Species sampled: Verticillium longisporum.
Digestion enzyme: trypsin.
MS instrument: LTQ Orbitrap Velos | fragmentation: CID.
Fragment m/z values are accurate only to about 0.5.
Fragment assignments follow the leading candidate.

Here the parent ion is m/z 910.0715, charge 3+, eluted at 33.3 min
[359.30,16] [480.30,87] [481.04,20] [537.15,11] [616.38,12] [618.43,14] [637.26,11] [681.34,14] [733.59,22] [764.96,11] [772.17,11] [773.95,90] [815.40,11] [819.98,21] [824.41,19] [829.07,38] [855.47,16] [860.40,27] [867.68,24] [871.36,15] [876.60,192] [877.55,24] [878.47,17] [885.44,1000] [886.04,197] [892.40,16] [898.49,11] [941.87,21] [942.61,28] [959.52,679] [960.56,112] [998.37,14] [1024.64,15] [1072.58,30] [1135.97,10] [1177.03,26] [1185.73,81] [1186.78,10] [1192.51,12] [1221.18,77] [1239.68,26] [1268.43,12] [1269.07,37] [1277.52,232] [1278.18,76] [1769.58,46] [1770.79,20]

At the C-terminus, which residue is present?
Arginine [R].

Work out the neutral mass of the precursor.
2727.193 Da. Working: subtract the proton mass 1.00728 from the m/z, then multiply by 3.

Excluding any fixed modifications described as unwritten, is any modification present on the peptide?
Yes. The peptide carries the following: carbamidomethylation on C20.

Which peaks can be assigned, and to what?
- y6, 733.59
- y8, 959.52
- y8^2, 480.30
- y9, 1072.58
- b11, 1239.68
- b15^2, 829.07
- b16, 1769.58
- b16^2, 885.44
- b21^2, 1185.73
- b22^2, 1221.18
- b23^2, 1277.52
- y8-NH3, 942.61
- b15-H2O^2, 819.98
- b16-H2O^2, 876.60
- y8+i, 960.56

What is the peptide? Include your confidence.
HAETEINEEGESESNIPEDC[Carbamidomethyl]VAIR [confident, 99%]

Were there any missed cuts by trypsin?
No, none.